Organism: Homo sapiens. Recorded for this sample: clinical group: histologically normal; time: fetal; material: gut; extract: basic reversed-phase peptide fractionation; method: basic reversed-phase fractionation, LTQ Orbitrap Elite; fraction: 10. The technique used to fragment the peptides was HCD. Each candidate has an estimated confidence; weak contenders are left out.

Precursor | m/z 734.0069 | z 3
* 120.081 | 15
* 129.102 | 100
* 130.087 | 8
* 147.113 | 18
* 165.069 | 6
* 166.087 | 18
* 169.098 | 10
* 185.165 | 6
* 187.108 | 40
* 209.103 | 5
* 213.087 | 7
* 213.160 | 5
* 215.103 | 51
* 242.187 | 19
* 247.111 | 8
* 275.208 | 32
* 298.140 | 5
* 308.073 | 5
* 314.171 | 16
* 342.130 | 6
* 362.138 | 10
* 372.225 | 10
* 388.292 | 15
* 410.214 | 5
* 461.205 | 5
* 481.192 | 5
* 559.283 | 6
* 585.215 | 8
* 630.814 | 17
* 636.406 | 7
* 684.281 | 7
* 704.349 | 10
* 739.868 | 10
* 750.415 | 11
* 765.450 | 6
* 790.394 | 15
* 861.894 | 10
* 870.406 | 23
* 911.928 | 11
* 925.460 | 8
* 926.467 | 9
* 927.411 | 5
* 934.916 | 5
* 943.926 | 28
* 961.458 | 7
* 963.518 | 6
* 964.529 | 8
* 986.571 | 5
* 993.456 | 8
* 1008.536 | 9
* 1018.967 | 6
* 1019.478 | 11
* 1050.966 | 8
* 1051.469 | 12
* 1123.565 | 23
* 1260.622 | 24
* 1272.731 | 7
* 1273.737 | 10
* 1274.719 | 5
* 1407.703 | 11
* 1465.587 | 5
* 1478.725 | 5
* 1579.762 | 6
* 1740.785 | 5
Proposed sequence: VDVM(ox)C(cam)TAFHDNEETFLKK [99%]
Modified residues: oxidation on M4 and carbamidomethylation on C5
Explained intensity: 75%
Bonds covered: 15 of 17
Protein match: Albumin (ALB, P02768)
Organism: Homo sapiens
Precursor neutral mass: 2198.999 Da
Interpreted peaks: 120.081 -> immonium F, 129.102 -> y1-H2O, 130.087 -> y1-NH3, 147.113 -> y1, 187.108 -> a2, 215.103 -> b2, 242.187 -> int(LK), 247.111 -> int(VM(ox)), 275.208 -> y2, 308.073 -> int(M(ox)C(cam)), 314.171 -> b3, 362.138 -> int(DVM(ox)), 388.292 -> y3, 461.205 -> b4, 630.814 -> y10(2+), 636.406 -> y5, 704.349 -> y11(2+), 739.868 -> y12(2+), 765.450 -> y6, 790.394 -> y13(2+), 861.894 -> y14-NH3(2+), 870.406 -> y14(2+), 911.928 -> y15-CH4SO(2+), 934.916 -> y15-H2O(2+), 943.926 -> y15(2+), 961.458 -> y16-CH4SO(2+), 993.456 -> y16(2+), 1008.536 -> y8, 1018.967 -> y17-CH4SO(2+), 1050.966 -> y17(2+), 1051.469 -> y17(2+) isotope, 1123.565 -> y9, 1260.622 -> y10, 1407.703 -> y11, 1478.725 -> y12, 1579.762 -> y13